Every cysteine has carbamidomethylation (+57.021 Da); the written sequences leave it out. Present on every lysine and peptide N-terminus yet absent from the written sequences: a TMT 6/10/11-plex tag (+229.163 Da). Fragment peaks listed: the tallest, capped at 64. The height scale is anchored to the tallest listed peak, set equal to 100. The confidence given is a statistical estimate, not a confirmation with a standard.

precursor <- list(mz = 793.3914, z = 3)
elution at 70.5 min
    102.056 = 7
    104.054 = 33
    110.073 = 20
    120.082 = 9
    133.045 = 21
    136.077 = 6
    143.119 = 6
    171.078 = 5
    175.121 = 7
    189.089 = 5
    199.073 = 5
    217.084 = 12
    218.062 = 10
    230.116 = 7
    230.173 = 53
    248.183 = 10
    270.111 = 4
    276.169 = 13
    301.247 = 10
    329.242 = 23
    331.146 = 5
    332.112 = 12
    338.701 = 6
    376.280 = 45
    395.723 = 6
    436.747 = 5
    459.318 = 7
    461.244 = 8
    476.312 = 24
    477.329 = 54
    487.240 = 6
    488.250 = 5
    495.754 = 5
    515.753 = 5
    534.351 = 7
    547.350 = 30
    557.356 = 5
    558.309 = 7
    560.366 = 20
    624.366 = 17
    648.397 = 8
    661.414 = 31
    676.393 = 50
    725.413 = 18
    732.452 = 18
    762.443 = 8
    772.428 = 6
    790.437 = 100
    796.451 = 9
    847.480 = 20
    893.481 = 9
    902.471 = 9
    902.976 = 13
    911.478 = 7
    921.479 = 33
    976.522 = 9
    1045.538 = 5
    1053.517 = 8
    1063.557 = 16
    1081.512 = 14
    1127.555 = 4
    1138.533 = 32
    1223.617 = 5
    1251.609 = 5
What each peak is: y1 = 376.280 | y2 = 477.329 | y3 = 624.366 | y4 = 725.413 | y5 = 796.451 | y6 = 911.478 | y8 = 1127.555 | b1 = 329.242 | b2 = 476.312 | b3 = 547.350 | b4 = 676.393 | b5 = 790.437 | b6 = 921.479 | b7 = 1081.512 | b8 = 1138.533 | b9 = 1251.609 | y2-18 = 459.318 | y3-64 = 560.366 | y4-64 = 661.414 | y5-64 = 732.452 | y6-64 = 847.480 | y7-64 = 976.522 | y8-64 = 1063.557 | y9-17 = 1223.617 | b5-18 = 772.428 | a1 = 301.247 | a4 = 648.397 | a5 = 762.443 | a6 = 893.481 | a7 = 1053.517 | internal-SE-28 = 189.089 | internal-SE-18 = 199.073 | internal-SE = 217.084 | internal-CG = 218.062 | internal-CGL = 331.146 | internal-SED = 332.112 | Imm-E = 102.056 | Imm-M = 104.054 | Imm-F = 120.082 | Imm-C(cam) = 133.045 | intact tag = 230.173
Peptide call: VFAENMCGLSEDATM(ox)TK (very strong, 99%)
Modifications: oxidation on M15
Molecular formula: C94[13C]8H166N22[15N]2O34S3
Calculated monoisotopic mass: 2377.1370 Da
Intensity explained: 83%
Bond coverage: 15 of 16
Source protein: Myosin-binding protein C, slow-type (Mybpc1, A0A571BEN1)
Residues: 974-990
Order not shown by the fragments: S10-E11

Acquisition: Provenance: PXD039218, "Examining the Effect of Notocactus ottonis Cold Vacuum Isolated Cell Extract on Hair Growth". Conditions of this sample: organism: Mus musculus; material: skin; treatment: vehicle (propylene glycol, ethanol, water); time: 1 week; fraction: 4. Cleavage enzyme: trypsin. Instrument: Q Exactive (fragmentation by HCD).